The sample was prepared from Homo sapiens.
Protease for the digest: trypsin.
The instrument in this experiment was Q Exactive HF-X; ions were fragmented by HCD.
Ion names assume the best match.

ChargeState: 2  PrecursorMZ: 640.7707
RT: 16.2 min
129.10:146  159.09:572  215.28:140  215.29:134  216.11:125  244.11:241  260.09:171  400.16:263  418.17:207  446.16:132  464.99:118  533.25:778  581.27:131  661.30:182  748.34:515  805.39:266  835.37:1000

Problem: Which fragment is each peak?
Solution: 159.09: Imm-W, 216.11: int GW-28, 244.11: int GW, 260.09: b3, 418.17: a4, 446.16: b4, 533.25: y4, 661.30: y5, 748.34: y6, 835.37: y7

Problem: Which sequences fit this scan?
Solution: SDGWSSQPTC(+57.02)R (0.99)

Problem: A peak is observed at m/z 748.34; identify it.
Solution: mz=748.34; ion=y6; description=the last 6 residues (SQPTCR), charge 1+

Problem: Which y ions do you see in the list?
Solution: y4, y5, y6 and y7.